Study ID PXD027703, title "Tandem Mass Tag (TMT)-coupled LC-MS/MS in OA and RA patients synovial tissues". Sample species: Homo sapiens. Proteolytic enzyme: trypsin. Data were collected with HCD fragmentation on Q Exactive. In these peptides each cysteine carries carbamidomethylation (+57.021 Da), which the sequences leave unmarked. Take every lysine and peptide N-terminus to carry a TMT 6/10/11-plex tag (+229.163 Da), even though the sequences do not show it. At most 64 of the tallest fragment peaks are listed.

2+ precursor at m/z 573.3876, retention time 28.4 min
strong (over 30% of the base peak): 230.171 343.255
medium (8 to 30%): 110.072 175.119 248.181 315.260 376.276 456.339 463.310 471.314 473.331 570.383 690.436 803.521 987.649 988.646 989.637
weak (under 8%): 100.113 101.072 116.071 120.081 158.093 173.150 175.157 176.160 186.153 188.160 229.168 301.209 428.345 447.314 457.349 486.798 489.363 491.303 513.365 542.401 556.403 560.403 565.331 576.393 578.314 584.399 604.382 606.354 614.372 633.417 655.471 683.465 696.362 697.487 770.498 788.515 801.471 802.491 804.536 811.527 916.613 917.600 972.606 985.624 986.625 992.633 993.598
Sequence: LIGGISK, probability 0.50; or ILGGLSK, probability 0.50
The I/L forms fit the peaks equally well.
Measured neutral mass: 1144.761 Da
Interpreted peaks (first sequence): 376.276 = y1; 463.310 = y2; 576.393 = y3; 633.417 = y4; 690.436 = y5; 803.521 = y6; 343.255 = b1; 456.339 = b2; 513.365 = b3; 570.383 = b4; 683.465 = b5; 770.498 = b6; 315.260 = a1; 428.345 = a2; 655.471 = a5; 230.171 = whole tag